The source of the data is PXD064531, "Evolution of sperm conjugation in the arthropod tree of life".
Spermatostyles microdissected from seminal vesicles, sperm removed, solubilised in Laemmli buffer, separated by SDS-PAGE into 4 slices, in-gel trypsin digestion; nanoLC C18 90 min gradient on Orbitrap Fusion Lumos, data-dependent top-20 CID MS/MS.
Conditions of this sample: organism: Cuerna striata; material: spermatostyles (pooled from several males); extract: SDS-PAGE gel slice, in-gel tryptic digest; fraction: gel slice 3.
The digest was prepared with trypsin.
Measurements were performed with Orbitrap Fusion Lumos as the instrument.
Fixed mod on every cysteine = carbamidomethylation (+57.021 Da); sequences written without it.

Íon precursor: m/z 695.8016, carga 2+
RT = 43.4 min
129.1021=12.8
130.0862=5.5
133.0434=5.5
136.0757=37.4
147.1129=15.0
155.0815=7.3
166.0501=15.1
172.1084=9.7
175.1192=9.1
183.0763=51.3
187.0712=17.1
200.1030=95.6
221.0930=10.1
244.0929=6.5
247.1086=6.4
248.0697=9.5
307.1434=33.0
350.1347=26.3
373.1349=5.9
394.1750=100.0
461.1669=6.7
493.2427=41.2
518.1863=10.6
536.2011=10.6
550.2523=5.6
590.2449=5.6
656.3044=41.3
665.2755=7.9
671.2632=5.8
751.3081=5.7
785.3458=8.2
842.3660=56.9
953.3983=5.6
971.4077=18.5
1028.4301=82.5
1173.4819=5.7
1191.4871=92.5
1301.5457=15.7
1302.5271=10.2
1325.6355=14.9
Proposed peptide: AQYGEGEYVSCK, probability 0.99
Modified residues: only the fixed ones; Chemical formula: C59H87N15O22S; Monoisotopic mass: 1389.5871 Da; Precursor error: +1.1 ppm; Cleavages seen: 10 of 11; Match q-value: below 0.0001; Protein match: Uncharacterized protein (g.23122, A0A1B6FGV6); Location: 217-228; Stretches of unproven order: A1-Q2
Peak annotations:
* 129.10 = y1-H2O
* 130.09 = y1-NH3
* 133.04 = immonium C(cam)
* 136.08 = immonium Y
* 147.11 = y1
* 172.11 = a2
* 183.08 = b2-NH3
* 187.07 = internal GE
* 200.10 = b2
* 221.09 = internal YG
* 244.09 = internal GEG
* 248.07 = internal SC
* 307.14 = y2
* 350.13 = internal YGE
* 373.13 = internal GEGE
* 394.18 = y3
* 493.24 = y4
* 656.30 = y5
* 785.35 = y6
* 842.37 = y7
* 953.40 = y8-H2O
* 971.41 = y8
* 1028.43 = y9
* 1173.48 = y10-H2O
* 1191.49 = y10
* 1301.55 = y11-H2O
* 1302.53 = y11-NH3